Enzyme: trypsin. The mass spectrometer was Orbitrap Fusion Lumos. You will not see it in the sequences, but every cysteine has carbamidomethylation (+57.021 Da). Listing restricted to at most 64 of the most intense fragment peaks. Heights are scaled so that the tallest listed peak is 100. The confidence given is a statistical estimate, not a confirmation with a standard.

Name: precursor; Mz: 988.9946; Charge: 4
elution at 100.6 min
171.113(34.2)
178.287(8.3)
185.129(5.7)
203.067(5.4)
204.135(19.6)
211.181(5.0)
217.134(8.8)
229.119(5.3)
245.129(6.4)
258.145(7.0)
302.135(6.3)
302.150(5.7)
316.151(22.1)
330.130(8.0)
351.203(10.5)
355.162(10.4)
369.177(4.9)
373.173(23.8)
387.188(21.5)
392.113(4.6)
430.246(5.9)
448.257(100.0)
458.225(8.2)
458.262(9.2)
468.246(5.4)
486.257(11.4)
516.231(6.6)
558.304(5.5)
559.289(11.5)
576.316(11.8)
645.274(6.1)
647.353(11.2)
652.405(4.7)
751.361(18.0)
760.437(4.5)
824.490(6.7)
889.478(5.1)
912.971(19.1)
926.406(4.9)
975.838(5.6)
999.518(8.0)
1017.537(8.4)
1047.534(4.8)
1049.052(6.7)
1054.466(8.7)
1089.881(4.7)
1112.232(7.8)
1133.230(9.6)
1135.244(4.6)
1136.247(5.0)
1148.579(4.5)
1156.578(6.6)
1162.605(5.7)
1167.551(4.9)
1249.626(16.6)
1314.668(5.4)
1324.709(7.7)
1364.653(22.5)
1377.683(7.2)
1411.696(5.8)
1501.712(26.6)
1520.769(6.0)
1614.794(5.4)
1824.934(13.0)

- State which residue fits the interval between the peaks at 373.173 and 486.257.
  Delta = 113.084; match: leucine or isoleucine (L/I) (residue mass 113.084).

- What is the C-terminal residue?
  Lysine (K).

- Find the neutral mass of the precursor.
  Using (m/z − 1.00728) × 4, the mass is 3951.949 Da.

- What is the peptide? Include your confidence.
  AVSDLAEEVDM[+15.9949]EPVKEVVATPLLHDTMQELAQPFGK - confident, 99%

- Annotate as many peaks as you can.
  b2+ at 171.113; internal-LA at 185.129; internal-SD at 203.067; y2+ at 204.135; internal-PF-CO at 217.134; internal-DL at 229.119; internal-PF at 245.129; b3+ at 258.145; internal-VSD at 302.135; internal-PFG at 302.150; internal-SDL at 316.151; internal-AEE at 330.130; y3+ at 351.203; b4-H2O+ at 355.162; b4+ at 373.173; internal-SDLA at 387.188; internal-DM[+15.9949]E at 392.113; y4-H2O+ at 430.246; y4+ at 448.257; a5+ at 458.262; b5-H2O+ at 468.246; b5+ at 486.257; y5-NH3+ at 559.289; y5+ at 576.316; y6+ at 647.353; internal-PVKEVV at 652.405; y13++ at 751.361; y7+ at 760.437; y8+ at 889.478; y16++ at 912.971; y9+ at 1017.537; y29+++ at 1089.881; y10+ at 1148.579; y31+++ at 1156.578; y21++ at 1162.605; y11+ at 1249.626; y24++ at 1324.709; y12+ at 1364.653; y13+ at 1501.712; y14+ at 1614.794; y16+ at 1824.934

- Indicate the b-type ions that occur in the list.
  b2, b3, b4 and b5.

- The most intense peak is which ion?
  m/z 448.257 is assigned as y4+, that is, the last 4 residues (PFGK), charge 1+.